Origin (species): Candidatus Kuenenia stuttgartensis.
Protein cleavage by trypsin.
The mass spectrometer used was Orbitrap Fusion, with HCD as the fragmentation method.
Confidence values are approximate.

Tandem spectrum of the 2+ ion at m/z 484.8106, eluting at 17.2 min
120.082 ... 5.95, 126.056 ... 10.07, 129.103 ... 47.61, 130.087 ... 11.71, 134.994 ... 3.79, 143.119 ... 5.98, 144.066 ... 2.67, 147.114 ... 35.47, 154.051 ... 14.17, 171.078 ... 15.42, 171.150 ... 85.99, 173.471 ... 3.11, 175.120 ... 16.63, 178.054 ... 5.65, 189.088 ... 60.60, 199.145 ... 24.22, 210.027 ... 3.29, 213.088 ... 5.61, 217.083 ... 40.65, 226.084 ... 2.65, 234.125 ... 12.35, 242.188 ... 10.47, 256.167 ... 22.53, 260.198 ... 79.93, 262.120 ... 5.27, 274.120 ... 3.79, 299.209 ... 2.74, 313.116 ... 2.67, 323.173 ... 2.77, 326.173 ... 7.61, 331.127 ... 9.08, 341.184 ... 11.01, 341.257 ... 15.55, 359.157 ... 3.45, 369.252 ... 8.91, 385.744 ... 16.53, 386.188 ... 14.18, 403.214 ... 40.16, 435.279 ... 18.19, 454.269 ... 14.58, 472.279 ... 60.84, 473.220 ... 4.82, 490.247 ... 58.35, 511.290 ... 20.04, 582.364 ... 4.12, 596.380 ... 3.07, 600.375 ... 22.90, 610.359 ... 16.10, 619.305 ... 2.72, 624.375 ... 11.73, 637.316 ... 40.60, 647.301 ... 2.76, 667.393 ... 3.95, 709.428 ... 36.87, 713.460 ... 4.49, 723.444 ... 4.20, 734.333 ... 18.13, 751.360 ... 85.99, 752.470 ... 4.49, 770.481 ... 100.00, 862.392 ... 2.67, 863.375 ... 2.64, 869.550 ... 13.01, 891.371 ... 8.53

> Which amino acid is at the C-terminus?
It is lysine (K).

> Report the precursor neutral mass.
From (m/z − 1.00728) × 2 we get 967.607 Da.

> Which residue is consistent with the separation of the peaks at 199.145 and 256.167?
The peaks are 57.022 apart, matching glycine (G) with residue mass 57.021.

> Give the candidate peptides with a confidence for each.
VVGIKPDIK
How sure: 0.99

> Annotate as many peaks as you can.
  770.481 y7
  171.150 a2
  260.198 y2
  472.279 y4
  129.103 y1-H2O
  709.428 b7
  147.114 y1
  199.145 b2
  600.375 y5
  256.167 b3
  435.279 y8 2+
  385.744 y7 2+
  341.257 a4
  454.269 y4-H2O
  869.550 y8
  130.087 y1-NH3
  341.184 int(KPD)
  242.188 y2-H2O
  369.252 b4
  326.173 int(PDI)
  213.088 int(PD)
  713.460 y6
  752.470 y7-H2O
  582.364 y5-H2O
  299.209 int(GIK)

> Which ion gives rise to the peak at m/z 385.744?
Assignment for m/z 385.744: y7 2+, i.e. the last 7 residues (GIKPDIK), charge 2+.